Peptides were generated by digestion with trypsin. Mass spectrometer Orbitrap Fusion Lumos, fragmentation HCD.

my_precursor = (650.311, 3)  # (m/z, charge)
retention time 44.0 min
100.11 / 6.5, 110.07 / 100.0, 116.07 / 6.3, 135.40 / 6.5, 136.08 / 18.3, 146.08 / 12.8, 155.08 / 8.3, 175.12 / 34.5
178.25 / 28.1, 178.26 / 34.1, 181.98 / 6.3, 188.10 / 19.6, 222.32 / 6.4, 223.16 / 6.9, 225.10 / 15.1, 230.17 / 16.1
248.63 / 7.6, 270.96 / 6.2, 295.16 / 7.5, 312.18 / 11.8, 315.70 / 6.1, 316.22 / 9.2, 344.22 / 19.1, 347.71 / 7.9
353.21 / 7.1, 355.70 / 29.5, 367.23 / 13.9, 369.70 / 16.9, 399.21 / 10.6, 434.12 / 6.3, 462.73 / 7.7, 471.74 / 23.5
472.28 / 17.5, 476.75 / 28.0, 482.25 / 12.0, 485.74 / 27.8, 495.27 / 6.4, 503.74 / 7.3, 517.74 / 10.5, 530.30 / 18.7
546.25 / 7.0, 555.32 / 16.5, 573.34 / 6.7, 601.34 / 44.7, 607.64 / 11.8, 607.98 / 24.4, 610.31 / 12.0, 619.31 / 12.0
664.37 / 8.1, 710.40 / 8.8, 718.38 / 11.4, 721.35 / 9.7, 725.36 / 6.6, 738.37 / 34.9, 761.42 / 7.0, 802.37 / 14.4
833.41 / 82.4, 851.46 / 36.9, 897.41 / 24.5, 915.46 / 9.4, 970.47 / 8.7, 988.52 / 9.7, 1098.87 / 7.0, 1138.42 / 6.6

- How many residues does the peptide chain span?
  Peptide length = 13 residues.

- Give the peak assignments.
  {"110.07": "imm H", "833.41": "b5-CH4SO", "851.46": "y7-CH4SO", "738.37": "y6-CH4SO", "175.12": "y1", "897.41": "b5", "344.22": "b1", "136.08": "imm Y", "472.28": "b2", "555.32": "b3-CH4SO", "230.17": "tag ion", "802.37": "y6", "610.31": "y5-CH4SO", "482.25": "y4-CH4SO", "619.31": "b3", "312.18": "y2", "718.38": "b4-CH4SO", "399.21": "y3", "517.74": "b6 2+", "988.52": "y8-CH4SO", "915.46": "y7", "316.22": "a1", "970.47": "b6-CH4SO", "295.16": "y2-NH3", "546.25": "y4"}

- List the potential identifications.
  {"(tmt)-NQM(ox)YDHLQQM(ox)SHR": "99%"}

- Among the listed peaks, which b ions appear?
  b1, b2, b3, b5 and b6.

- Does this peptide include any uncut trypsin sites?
  None.